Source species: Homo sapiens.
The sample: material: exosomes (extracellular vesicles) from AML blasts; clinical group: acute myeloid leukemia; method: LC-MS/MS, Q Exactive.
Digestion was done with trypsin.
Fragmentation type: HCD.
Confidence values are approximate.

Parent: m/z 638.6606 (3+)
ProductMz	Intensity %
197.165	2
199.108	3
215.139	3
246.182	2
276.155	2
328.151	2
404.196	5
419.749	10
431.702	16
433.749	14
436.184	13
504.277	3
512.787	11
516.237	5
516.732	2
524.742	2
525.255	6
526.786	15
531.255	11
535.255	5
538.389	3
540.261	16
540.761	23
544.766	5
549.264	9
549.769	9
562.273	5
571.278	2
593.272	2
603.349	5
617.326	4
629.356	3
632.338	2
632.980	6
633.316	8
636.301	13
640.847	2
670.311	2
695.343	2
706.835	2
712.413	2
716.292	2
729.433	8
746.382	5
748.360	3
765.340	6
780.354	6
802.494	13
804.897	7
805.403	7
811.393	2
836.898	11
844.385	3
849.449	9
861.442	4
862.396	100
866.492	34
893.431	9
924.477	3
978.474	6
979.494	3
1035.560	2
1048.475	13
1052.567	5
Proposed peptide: KLIM(ox)VQHWPETVC(cam)EK (firm)
Modifications: oxidation on M4 and carbamidomethylation on C13
Elemental formula: C85H136N22O24S2
From protein: Ribonuclease T2 (RNASET2, O00584)
Organism: Homo sapiens
Order taken from the database: V5-Q6, E14-K15
Peak annotations: 862.40 y7, 866.49 b7, 431.70 y7^2, 526.79 b8^2, 433.75 b7^2, 802.49 b7-CH4SO, 636.30 y5, 1048.48 y8, 436.18 y3, 836.90 y13^2, 893.43 y14^2, 633.32 parent-NH3^3 13C, 729.43 b6, 805.40 y13-CH4SO^2 13C, 804.90 y13-CH4SO^2, 765.34 y6, 632.98 parent-NH3^3, 780.35 y12^2, 1052.57 b8, 535.26 y4, 861.44 y14-CH4SO^2, 617.33 parent-CH4SO^3, 844.39 y7-H2O, 811.39 b13-NH3^2, 593.27 y9^2, 524.74 y8^2, 712.41 b6-NH3, 716.29 internal PETVC(cam)E, 706.84 y11^2, 328.15 internal PET, 276.16 y2